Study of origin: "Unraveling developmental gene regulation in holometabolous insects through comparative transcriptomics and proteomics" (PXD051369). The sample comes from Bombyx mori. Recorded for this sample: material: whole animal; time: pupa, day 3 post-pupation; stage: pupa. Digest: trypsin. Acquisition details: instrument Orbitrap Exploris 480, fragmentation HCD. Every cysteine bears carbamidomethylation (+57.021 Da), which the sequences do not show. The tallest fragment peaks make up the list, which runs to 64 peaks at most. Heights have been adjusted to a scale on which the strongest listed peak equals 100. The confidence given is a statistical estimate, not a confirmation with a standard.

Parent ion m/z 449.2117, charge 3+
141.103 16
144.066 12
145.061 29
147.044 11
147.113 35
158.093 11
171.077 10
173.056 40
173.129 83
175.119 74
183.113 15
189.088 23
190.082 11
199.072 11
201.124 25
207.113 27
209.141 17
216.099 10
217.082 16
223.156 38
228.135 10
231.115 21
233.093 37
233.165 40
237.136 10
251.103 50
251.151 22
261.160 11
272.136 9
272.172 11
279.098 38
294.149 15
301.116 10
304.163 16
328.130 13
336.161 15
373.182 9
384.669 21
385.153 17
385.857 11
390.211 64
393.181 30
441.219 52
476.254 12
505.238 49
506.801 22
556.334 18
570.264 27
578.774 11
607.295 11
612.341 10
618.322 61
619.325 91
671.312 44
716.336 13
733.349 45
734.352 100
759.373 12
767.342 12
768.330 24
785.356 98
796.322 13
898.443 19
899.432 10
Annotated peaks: 175.119 y_1 +R, 304.163 y_2 +E, 441.219 y_3 +H, 570.264 y_4 +E, 671.312 y_5 +T, 336.161 y_5 2+, 785.356 y_6 +N, 393.181 y_6 2+, 898.443 y_7 +I, 173.056 b_2 +GD, 301.116 b_3 +Q, 158.093 y_1-NH3, 767.342 y_6-H2O, 768.330 y_6-NH3, 384.669 y_6-NH3 2+, 578.774 y_9-NH3 2+, 145.061 a_2, 476.254 int(FINT)
Peptide: GDQFINTEHER
Match probability: 99%
Not ruled out: none
Mods: none; Backbone bonds with an ion: 9 of 10; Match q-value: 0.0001; Precursor neutral mass: 1344.613 Da